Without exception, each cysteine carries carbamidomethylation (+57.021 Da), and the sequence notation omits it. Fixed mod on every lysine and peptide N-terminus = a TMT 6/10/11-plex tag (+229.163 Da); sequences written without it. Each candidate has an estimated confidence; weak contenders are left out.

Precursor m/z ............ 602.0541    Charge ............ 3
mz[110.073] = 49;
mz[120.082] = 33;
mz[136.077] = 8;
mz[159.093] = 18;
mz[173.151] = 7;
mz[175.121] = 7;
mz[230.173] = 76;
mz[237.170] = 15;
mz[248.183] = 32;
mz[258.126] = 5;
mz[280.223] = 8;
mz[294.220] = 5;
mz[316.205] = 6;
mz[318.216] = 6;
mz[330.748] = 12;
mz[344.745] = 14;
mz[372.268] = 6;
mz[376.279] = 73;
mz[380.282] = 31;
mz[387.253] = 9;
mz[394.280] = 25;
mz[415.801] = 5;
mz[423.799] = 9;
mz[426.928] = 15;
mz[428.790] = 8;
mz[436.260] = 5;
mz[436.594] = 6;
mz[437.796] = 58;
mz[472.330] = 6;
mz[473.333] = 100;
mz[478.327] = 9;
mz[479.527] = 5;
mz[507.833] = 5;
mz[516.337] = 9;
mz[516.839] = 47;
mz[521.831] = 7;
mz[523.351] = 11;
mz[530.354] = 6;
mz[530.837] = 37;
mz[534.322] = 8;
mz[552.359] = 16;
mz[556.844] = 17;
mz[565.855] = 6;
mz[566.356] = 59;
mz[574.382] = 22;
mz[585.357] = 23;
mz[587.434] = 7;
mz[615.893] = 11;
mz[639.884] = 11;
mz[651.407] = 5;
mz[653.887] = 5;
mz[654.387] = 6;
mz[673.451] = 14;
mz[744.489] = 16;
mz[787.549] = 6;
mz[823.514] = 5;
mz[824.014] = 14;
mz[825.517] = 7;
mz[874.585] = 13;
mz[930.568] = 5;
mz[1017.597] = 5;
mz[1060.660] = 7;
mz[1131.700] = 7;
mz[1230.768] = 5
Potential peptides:
  KTVSWAVTPK - almost certain, 99%
Mods: only the fixed ones; Elemental formula: C76[13C]12H145N16[15N]3O20; Theoretical neutral mass: 1803.1227 Da; Precursor mass error: +9.8 ppm; Bonds covered: 9 of 9; From protein: Pregnancy zone protein (Pzp, Q61838); Precursor neutral mass: 1803.140 Da; Order not fixed by the main ion series: none
Explained peaks: 376.279 -> y1; 473.333 -> y2; 237.170 -> y2^2; 574.382 -> y3; 673.451 -> y4; 744.489 -> y5; 930.568 -> y6; 1017.597 -> y7; 587.434 -> b1; 294.220 -> b1^2; 344.745 -> b2^2; 787.549 -> b3; 394.280 -> b3^2; 874.585 -> b4; 437.796 -> b4^2; 1060.660 -> b5; 530.837 -> b5^2; 1131.700 -> b6; 566.356 -> b6^2; 1230.768 -> b7; 615.893 -> b7^2; 428.790 -> b4-H2O^2; 521.831 -> b5-H2O^2; 258.126 -> WA internal; 159.093 -> W immonium; 230.173 -> intact tag

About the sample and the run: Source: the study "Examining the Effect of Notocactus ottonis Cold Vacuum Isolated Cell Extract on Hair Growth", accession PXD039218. Peptides were generated by digestion with trypsin. How were the spectra acquired? On Q Exactive, using HCD.